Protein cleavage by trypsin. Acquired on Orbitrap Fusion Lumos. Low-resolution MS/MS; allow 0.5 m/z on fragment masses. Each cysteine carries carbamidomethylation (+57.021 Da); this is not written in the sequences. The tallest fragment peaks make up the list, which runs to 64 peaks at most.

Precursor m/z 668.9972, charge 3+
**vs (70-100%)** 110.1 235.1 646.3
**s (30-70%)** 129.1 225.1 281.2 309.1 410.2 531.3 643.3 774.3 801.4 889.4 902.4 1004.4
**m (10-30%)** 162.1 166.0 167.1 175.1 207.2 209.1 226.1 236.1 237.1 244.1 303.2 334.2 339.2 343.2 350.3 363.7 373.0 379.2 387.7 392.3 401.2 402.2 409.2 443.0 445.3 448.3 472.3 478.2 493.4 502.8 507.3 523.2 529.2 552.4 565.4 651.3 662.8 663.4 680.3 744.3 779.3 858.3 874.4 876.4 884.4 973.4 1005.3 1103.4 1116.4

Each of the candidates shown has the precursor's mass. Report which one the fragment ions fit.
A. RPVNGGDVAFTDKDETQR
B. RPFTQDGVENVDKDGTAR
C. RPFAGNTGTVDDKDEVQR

Choice C, RPFAGNTGTVDDKDEVQR. Matched b and y ions by option: 5 for A, 8 for B and 25 for C.

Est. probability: 0.99
Interpreted peaks: 646.3 = y5+; 1004.4 = y8+; 531.3 = y4+; 129.1 = a1+; 902.4 = b9+; 801.4 = b8+; 643.3 = b6+; 889.4 = y7+; 774.3 = y6+; 175.1 = y1+; 445.3 = y7++; 1103.4 = y9+; 402.2 = y3+; 387.7 = y6++; 502.8 = y8++; 373.0 = b7++; 1116.4 = b11+; 401.2 = b3+; 876.4 = y16++; 552.4 = y9++; 529.2 = b5+; 680.3 = b13++; 472.3 = b4+; 1005.3 = y8+ iso1; 303.2 = y2+; 744.3 = b7+